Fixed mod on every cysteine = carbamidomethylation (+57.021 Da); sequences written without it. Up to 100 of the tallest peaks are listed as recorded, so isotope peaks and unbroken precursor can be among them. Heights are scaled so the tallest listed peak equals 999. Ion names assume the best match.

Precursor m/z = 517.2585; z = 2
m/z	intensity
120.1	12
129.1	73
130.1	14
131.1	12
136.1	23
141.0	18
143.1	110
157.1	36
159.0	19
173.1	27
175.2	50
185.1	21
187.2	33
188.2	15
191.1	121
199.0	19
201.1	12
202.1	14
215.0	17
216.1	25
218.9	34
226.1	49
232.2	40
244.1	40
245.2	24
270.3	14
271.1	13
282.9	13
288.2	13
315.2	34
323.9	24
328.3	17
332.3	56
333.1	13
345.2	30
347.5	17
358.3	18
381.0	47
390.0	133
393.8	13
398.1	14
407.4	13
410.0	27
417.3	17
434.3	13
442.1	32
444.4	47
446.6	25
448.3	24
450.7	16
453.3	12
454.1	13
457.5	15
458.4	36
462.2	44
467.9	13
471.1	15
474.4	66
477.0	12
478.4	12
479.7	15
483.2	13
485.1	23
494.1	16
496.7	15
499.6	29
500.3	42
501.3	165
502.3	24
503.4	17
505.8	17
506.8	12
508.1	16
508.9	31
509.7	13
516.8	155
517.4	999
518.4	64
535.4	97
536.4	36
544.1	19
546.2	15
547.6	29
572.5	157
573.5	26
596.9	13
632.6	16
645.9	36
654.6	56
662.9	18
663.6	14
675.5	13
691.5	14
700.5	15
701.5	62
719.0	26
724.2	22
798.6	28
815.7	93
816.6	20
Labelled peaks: y_1 +R 175.2, y_2 +G 232.2, y_3 +L 345.2, y_4 +V 444.4, y_5 +G 501.3, y_6 +A 572.5, y_7 +E 701.5, y_8 +N 815.7, b_4 462.2, b_2-H2O 201.1, b_3-H2O 315.2, a_2 191.1, a_4 434.3, y_5 isotope 502.3, y_6 isotope 573.5, y_8 isotope 816.6
Peptide candidates:
1. SMNEAGVLGR, 99%
Mods: none | Theoretical neutral mass: 1032.5022 Da | Mass error: +0.2 ppm | Bond coverage: 8 of 9 | Neutral mass: 1032.502 Da | Residues the ladder does not order: S1-M2

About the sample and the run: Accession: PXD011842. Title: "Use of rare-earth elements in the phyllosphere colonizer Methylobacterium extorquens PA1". The sample material stems from Methylorubrum extorquens PA1. Sample conditions: strain: PA1; material: bacterial cells. Proteolysis was carried out with trypsin. Instrument and fragmentation method: Orbitrap Fusion, HCD. Low-resolution MS/MS; allow 0.5 m/z on fragment masses.